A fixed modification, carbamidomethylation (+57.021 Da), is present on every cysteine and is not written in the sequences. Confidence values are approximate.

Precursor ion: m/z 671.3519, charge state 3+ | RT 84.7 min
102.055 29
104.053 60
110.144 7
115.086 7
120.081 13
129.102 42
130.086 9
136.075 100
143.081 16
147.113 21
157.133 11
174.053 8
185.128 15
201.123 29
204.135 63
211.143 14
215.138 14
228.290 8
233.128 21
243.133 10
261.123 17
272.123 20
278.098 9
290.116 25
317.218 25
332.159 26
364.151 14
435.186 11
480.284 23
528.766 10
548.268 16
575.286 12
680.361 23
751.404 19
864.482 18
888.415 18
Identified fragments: 147.113 = y1 +K; 204.135 = y2 +G; 317.218 = y3 +L; 480.284 = y4 +Y; 680.361 = y6 +AE; 751.404 = y7 +A; 864.482 = y8 +L; 290.116 = b3 +TGM; 575.286 = b6 +LAT; 129.102 = y1-H2O; 130.086 = y1-NH3; 115.086 = internal-AA-CO; 143.081 = internal-AA; 157.133 = internal-LA-CO; 185.128 = internal-LA; 215.138 = internal-IE-CO; 233.128 = internal-PY-CO; 243.133 = internal-IE; 261.123 = internal-PY; 272.123 = internal-AAE; 332.159 = internal-PYA; 364.151 = internal-AEY; 435.186 = internal-AAEY; 102.055 = imm(E); 104.053 = imm(M); 136.075 = imm(Y)
Likeliest peptide: TGMLATPYAIELAAEYLGK - confident
PTMs: none | Calculated monoisotopic mass: 2011.0336 Da | Share of listed intensity explained: 83% | Backbone bonds with an ion: 9 of 18 | Measured neutral mass: 2011.034 Da

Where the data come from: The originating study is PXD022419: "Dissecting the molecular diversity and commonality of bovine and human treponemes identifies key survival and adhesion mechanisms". The sample: material: cell pellet. Enzyme: trypsin. These spectra were measured on Q Exactive.